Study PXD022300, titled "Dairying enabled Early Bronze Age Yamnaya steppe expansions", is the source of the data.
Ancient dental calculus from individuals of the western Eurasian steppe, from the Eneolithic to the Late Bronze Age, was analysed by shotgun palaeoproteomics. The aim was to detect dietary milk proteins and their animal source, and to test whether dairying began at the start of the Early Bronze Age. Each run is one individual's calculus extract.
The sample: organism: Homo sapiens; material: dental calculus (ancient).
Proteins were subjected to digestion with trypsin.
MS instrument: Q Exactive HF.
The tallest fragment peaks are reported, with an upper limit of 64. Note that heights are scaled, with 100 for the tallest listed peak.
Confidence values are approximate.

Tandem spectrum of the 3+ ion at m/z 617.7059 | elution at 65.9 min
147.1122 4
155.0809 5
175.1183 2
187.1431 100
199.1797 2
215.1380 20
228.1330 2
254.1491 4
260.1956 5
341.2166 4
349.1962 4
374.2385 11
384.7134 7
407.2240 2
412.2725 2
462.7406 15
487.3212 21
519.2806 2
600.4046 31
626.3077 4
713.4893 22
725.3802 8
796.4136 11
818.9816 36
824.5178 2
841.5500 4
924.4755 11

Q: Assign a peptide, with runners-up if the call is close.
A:
1. TIPGVKEDVAQIILNIK, 0.99

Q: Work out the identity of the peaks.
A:
* 147.11 = y(1)
* 155.08 = int. PG
* 187.14 = a(2)
* 215.14 = b(2)
* 228.13 = int. LN
* 254.15 = int. PGV
* 260.20 = y(2)
* 341.22 = int. ILN
* 374.24 = y(3)
* 487.32 = y(4)
* 600.40 = y(5)
* 626.31 = int. PGVKED
* 713.49 = y(6)
* 818.98 = y(15)++
* 824.52 = y(7)-NH3
* 841.55 = y(7)

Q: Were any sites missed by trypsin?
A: missed=1; after K6.